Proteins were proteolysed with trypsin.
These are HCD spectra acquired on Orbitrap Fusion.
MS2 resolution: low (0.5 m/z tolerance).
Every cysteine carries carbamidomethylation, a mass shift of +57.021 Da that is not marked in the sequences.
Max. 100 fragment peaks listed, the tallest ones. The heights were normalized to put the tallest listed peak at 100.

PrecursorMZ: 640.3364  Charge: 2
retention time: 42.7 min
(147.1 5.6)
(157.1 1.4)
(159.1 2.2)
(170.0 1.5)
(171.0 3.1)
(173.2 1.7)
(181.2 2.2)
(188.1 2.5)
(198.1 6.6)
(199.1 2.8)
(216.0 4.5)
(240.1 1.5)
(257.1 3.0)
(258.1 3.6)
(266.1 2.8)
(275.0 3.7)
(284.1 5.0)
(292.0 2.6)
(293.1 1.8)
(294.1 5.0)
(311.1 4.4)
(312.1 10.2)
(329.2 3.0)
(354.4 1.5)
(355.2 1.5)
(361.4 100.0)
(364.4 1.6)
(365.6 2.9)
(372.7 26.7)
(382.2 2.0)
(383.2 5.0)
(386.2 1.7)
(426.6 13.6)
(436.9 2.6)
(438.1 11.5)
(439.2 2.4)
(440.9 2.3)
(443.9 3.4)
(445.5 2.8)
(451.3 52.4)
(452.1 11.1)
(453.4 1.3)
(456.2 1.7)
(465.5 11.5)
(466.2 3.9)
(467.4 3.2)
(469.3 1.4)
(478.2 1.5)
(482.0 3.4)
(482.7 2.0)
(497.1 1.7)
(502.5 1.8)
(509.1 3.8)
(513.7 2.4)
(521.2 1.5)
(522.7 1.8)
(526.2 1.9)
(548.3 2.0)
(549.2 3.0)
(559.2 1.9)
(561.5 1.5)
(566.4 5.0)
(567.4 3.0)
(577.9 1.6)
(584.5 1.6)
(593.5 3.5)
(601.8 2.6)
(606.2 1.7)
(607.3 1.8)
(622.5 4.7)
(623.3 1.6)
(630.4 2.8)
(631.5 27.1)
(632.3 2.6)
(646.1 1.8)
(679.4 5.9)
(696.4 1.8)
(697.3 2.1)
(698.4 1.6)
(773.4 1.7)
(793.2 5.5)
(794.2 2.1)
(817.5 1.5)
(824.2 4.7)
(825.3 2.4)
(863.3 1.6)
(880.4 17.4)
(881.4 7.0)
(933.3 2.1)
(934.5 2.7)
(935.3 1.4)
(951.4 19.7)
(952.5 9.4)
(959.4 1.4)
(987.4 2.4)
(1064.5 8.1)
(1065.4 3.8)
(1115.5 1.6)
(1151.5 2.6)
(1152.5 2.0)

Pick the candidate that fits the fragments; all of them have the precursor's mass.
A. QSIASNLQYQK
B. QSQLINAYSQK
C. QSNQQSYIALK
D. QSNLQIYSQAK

Answer: A
Matched b and y ions: 13 for A, 6 for B, 6 for C and 6 for D.

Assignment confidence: 0.99
Annotated peaks:
ion	m/z
y1 +K	147.1
y2 +Q	275.0
y3 +Y	438.1
y4 +Q	566.4
y5 +L	679.4
y7 +SN	880.4
y8 +A	951.4
y9 +I	1064.5
y10 +S	1151.5
b2 +QS	216.0
b3 +I	329.2
y2-H2O	257.1
y2-NH3	258.1
y4-NH3	549.2
y8-NH3	934.5
b2-H2O	198.1
b3-H2O	311.1
b3-NH3	312.1
b4-H2O	382.2
b4-NH3	383.2
b7-NH3	697.3
b9-H2O	987.4
a2	188.1
precursor-H2O++	631.5
y3 iso1	439.2
y7 iso1	881.4
y8-NH3 iso1	935.3
y8 iso1	952.5
y9 iso1	1065.4
y10 iso1	1152.5